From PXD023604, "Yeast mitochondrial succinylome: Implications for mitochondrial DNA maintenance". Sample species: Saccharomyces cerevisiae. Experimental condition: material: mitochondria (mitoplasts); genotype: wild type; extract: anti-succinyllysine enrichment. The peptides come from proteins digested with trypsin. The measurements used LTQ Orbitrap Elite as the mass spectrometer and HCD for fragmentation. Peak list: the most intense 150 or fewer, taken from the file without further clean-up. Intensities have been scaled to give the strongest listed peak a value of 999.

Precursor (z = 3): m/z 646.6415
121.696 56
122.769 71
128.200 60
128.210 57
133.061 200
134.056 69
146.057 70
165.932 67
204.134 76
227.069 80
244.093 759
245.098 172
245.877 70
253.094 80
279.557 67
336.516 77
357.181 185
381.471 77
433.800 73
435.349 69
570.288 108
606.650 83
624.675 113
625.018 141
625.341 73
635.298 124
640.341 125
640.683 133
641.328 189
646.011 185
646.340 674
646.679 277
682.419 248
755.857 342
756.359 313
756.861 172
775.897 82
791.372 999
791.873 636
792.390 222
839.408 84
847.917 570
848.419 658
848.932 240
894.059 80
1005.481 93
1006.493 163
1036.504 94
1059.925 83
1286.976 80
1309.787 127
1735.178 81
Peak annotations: 204.134 is y2 +GK; 641.328 is y11^2; 755.857 is y13^2 +ND; 791.372 is y14^2 +A; 847.917 is y15^2 +L; 244.093 is b2 +DQ; 357.181 is b3 +L; 839.408 is y15-NH3^2; 227.069 is b2-NH3; 245.098 is b2 iso1; 756.359 is y13^2 iso1; 756.861 is y13^2 iso2; 791.873 is y14^2 iso1; 848.419 is y15^2 iso1
Best candidate: DQLANDTENSIKEFEGK
P(correct): 0.45
Other candidates: DQLANDTENSLKEFEGK (0.45)
Observed mass: 1936.903 Da